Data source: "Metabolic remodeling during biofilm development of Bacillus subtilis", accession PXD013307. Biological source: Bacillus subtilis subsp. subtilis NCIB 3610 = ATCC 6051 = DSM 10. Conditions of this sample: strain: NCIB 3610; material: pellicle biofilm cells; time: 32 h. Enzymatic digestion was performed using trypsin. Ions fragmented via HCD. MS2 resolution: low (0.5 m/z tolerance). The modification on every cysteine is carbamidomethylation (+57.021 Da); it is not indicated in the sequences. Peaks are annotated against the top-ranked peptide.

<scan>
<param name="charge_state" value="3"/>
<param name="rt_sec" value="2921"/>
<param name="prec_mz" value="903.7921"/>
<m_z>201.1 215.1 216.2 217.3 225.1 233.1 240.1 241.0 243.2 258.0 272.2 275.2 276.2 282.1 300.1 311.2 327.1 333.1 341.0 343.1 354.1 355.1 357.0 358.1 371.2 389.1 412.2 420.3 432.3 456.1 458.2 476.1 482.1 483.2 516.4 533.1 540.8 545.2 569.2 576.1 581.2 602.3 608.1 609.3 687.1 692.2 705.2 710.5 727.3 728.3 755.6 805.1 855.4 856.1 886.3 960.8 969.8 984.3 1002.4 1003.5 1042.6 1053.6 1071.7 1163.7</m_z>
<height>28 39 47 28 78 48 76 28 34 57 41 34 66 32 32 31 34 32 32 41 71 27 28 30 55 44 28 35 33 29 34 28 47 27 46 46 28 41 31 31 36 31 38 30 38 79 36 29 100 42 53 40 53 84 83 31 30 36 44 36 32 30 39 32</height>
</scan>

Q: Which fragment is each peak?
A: 225.1: b2; 275.2: y2; 354.1: b3; 482.1: b4; 516.4: y4; 569.2: b5; 710.5: y6-NH3; 727.3: y6; 728.3: y6 isotope; 755.6: y13²⁺; 805.1: y14²⁺; 855.4: y7 or y15²⁺; 1002.4: y8; 1042.6: y18²⁺

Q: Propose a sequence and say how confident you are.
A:
1) [Gln->pyro-Glu]-QLEQSGFQVTVSSMSDFKPNQLKK 0.99

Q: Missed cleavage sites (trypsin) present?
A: n = 1; after K23.

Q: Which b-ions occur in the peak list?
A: b2, b3, b4 and b5.